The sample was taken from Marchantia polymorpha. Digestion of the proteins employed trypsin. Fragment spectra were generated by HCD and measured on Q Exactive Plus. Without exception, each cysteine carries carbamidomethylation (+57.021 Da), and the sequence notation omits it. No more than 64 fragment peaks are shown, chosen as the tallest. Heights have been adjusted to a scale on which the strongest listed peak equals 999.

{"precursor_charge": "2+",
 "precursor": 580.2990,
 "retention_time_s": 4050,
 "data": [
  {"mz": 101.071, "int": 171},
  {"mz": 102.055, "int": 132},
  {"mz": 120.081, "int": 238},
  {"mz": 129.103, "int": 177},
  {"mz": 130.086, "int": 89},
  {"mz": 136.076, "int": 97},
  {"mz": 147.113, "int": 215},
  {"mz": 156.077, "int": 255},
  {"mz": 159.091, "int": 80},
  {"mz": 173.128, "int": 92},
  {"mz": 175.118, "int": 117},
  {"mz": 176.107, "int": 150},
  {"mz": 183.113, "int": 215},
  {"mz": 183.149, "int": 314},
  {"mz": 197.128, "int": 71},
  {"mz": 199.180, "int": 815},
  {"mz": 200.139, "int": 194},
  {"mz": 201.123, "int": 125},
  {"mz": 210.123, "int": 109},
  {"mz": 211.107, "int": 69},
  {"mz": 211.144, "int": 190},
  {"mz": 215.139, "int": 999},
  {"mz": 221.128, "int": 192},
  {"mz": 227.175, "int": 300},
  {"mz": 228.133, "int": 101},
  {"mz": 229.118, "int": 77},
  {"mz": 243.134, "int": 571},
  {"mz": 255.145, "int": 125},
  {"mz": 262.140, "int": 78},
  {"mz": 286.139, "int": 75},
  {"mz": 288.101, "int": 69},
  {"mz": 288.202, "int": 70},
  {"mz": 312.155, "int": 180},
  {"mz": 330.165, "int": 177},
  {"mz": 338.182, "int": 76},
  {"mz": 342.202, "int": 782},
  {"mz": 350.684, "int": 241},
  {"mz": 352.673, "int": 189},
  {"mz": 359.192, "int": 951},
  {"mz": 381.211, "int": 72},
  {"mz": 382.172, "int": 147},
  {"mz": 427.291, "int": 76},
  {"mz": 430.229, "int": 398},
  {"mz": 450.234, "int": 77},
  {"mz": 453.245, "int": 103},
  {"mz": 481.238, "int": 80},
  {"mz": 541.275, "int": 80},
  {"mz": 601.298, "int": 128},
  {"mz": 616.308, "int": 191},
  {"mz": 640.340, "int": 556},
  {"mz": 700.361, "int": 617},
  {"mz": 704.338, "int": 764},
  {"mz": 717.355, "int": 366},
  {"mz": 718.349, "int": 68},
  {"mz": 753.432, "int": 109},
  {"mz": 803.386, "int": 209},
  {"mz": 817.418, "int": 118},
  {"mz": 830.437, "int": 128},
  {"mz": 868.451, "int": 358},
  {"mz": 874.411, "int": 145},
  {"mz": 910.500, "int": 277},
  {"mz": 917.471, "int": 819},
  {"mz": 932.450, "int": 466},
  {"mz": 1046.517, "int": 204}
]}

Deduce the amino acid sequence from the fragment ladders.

The precursor ion (m/z 580.2990, charge 2+) has a neutral mass of 1158.583 Da.

y ions in order from the C-terminus, measured from water plus a proton (19.018):
y1 147.113: +128.095 = K
y2 262.140: +115.027 = D
y3 359.192: +97.052 = P
y4 430.229: +71.037 = A
y5 616.308: +186.079 = W
y6 717.355: +101.047 = T
y7 830.437: +113.082 = L/I
y8 917.471: +87.034 = S
y9 1046.517: +129.046 = E
Subtracting the last y ion from MH+: 113.07 = L/I

Reading the b ions from the N-terminus, with a proton (1.007) as the start:
b2 243.134: +242.127 = maybe E + L/I, or K + N; order not shown
b3 330.165: +87.031 = S

Record: peptide LESLTWAPDK, matched; mass 1158.592 Da, calculated. The ladders do not distinguish L from I.

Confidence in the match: 90%
Annotation: 147.113 = y1+ | 262.140 = y2+ | 359.192 = y3+ | 430.229 = y4+ | 616.308 = y5+ | 717.355 = y6+ | 830.437 = y7+ | 917.471 = y8+ | 1046.517 = y9+ | 243.134 = b2+ | 330.165 = b3+ | 129.103 = y1-H2O+ | 130.086 = y1-NH3+ | 450.234 = y8-H2O++ | 312.155 = b3-H2O+ | 215.139 = a2+ | 102.055 = imm E | 159.091 = imm W
Another precursor seems to contribute: LIDLPGM[Oxidation]EVR, charge 2, m/z 579.81; its peaks: 175.118 = y1+ | 227.175 = b2+ | 342.202 = b3+ | 704.338 = y6+ | 817.418 = y7+ | 932.450 = y8+